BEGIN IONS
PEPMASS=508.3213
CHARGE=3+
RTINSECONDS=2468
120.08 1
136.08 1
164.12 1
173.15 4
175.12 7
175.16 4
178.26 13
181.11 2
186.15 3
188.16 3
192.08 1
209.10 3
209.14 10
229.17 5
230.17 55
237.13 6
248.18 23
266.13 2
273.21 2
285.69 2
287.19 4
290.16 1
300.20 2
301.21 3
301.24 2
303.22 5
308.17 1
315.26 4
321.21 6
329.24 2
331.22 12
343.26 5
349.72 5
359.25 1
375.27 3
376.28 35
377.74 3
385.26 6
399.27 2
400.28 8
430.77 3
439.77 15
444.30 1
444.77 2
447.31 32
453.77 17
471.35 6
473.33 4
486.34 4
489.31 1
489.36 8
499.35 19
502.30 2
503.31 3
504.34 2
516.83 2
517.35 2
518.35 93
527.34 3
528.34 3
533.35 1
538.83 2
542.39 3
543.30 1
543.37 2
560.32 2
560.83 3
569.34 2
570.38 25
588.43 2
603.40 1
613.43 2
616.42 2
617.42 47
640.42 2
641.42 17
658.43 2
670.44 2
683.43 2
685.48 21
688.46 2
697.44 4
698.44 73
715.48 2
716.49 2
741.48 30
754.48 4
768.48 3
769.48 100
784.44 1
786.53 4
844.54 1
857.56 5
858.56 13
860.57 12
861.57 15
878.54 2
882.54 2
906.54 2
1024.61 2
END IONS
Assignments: 376.28 (y_1), 447.31 (y_2), 518.35 (y_3), 617.42 (y_4), 754.48 (y_5), 377.74 (y_5++), 882.54 (y_7), 1024.61 (y_9), 343.26 (b_1), 400.28 (b_2), 499.35 (b_3), 570.38 (b_4), 641.42 (b_5), 698.44 (b_6), 769.48 (b_7), 906.54 (b_8), 453.77 (b_8++), 503.31 (b_9++), 538.83 (b_10++), 359.25 (y_1-NH3), 444.77 (b_8-H2O++), 315.26 (a_1), 471.35 (a_3), 542.39 (a_4), 613.43 (a_5), 670.44 (a_6), 741.48 (a_7), 878.54 (a_8), 181.11 (internal AH-CO), 209.10 (internal AH), 209.14 (internal HV-CO), 237.13 (internal HV), 266.13 (internal GAH), 308.17 (internal AHV), 230.17 (whole tag)
Sequence: [TMT6plex]-LGVAAGAHVAAK[TMT6plex]
Certainty: 99%
Formula: C63[13C]8H121N17[15N]2O17
Precursor mass error: +1.6 ppm
Intensity explained: 69%
Backbone bonds with an ion: 11 of 11
Source protein: Polynucleotide 5'-hydroxyl-kinase NOL9 (A0A8C2QN95)
Taxon: Cricetulus griseus
Observed mass: 1521.942 Da

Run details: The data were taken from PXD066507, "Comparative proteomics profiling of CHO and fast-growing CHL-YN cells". The sample material stems from Cricetulus griseus. Proteins were digested with trypsin. Spectra from Orbitrap Fusion Lumos, fragmentation method HCD.